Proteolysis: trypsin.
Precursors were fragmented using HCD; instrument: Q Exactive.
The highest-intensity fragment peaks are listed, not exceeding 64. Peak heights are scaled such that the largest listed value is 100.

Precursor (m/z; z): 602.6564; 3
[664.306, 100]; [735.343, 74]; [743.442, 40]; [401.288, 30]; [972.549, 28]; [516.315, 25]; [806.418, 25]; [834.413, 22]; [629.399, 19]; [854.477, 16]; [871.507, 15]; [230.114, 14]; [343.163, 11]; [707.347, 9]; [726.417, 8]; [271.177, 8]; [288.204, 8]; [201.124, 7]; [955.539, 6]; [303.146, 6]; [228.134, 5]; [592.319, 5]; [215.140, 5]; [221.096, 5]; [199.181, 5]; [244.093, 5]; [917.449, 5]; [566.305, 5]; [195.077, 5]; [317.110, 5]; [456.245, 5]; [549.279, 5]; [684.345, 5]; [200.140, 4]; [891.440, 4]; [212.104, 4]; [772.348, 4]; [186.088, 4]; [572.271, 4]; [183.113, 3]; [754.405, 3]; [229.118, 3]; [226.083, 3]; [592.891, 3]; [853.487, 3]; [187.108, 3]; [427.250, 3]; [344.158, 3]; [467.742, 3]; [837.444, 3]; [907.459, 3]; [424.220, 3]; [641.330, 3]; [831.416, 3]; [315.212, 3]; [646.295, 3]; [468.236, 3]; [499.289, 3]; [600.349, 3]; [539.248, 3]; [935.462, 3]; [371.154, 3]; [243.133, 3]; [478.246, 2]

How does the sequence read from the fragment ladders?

The neutral mass is 1804.947 Da for the 3+ precursor at m/z 602.6564.

y series from the C-terminal end, starting value H2O + H+ (19.018):
y2 288.204: +269.186 = a gap that may be L/I + R (this step gives no order)
y3 401.288: +113.084 = L/I
y4 516.315: +115.027 = D
y5 629.399: +113.084 = L/I
y6 743.442: +114.043 = N
y7 871.507: +128.065 = Q
y8 972.549: +101.042 = T
Going from the last y ion to the whole peptide (MH+): 833.41 = a gap of unknown composition

For the b series, read from the N-terminus and start from a proton (1.007):
b 478.246: +477.239 = a gap of unknown composition
b 549.279: +71.033 = A
b 664.306: +115.027 = D
b 735.343: +71.037 = A
b 834.413: +99.070 = V
b 935.462: +101.049 = T

The steps fix [477.239 Da]ADAVTQNLDL[269.186 Da], where a mass stands for residues that they leave open. L = Leu or Ile.

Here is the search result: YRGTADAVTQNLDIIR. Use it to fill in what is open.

477.239: YRGT, 477.234 by calculation
269.186: IR, 269.185 by calculation
Peptide mass: 1804.943 Da (calculated).

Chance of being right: 0.99
Assigned peaks: internal VT-H2O 183.11, internal NL-CO 200.14, internal VT 201.12, internal TQ-H2O 212.10, internal NL 228.13, internal LD 229.12, internal TQ 230.11, y2-NH3 271.18, y2 288.20, b2-NH3 303.15, internal NLD 343.16, internal TQN 344.16, y3 401.29, y7-H2O²⁺ 427.25, internal NLDI 456.25, b9²⁺ 468.24, b4 478.25, y4-NH3 499.29, y4 516.32, b5 549.28, y5 629.40, b6-H2O 646.30, b6 664.31, a7 707.35, y6-NH3 726.42, b7 735.34, y6 743.44, a8 806.42, b8 834.41, y7-H2O 853.49, y7-NH3 854.48, y7 871.51, b9-H2O 917.45, b9 935.46, y8 972.55